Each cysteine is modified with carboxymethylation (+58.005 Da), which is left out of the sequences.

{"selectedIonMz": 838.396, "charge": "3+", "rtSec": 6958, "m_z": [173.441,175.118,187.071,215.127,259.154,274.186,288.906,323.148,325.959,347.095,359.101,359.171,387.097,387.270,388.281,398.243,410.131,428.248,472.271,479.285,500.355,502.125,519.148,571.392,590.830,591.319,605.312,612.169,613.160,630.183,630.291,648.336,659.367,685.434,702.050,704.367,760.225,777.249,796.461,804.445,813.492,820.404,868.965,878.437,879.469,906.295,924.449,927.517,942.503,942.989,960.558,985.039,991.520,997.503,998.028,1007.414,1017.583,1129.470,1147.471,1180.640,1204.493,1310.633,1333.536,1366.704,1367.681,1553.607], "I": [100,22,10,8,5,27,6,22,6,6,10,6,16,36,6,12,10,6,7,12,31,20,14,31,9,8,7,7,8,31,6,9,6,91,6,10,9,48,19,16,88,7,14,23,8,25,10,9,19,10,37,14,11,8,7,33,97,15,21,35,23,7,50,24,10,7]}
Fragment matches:
1017.583 y9
685.434 y6
813.492 y7
1333.536 b11
777.249 b6
960.558 y8
387.270 y3
1180.640 y10
1007.414 b17(2+)
630.183 b5
500.355 y4
571.392 y5
274.186 y2
906.295 b7
1366.704 y12
1204.493 b10
175.118 y1
1147.471 b9
502.125 b4
796.461 y7-NH3
942.503 y16(2+)
387.097 b3
804.445 y14(2+)
1129.470 b9-H2O
868.965 y15(2+)
519.148 NCDQ internal
187.071 GE internal
359.101 a3
760.225 b6-NH3
590.830 y10(2+)
613.160 b5-NH3
998.028 y17-NH3(2+)
1553.607 b13
472.271 y8-NH3(2+)
612.169 b5-H2O
428.248 EKLG internal
Peptide call: [Gln->pyro-Glu]-QNCDQFEKLGEYGFQNALIVR (99%)
Calculated monoisotopic mass: 2512.1693 Da | Backbone bonds with an ion: 17 of 20 | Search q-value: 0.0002 | Measured neutral mass: 2512.166 Da | Order taken from the database: Q1-C3, K8-L9

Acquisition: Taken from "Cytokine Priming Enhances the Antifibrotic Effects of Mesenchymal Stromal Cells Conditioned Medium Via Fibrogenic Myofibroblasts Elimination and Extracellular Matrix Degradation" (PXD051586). The biological material was derived from Homo sapiens. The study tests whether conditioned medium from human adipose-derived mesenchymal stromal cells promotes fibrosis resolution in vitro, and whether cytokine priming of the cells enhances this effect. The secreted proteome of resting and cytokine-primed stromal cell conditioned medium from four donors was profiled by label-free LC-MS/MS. The sample: strain: adipose-derived mesenchymal stromal cells; material: conditioned medium; treatment: none (resting); extract: proteins retained on 3 kDa filter. The proteins underwent trypsin digestion. Mass spectrometer used: Orbitrap Fusion.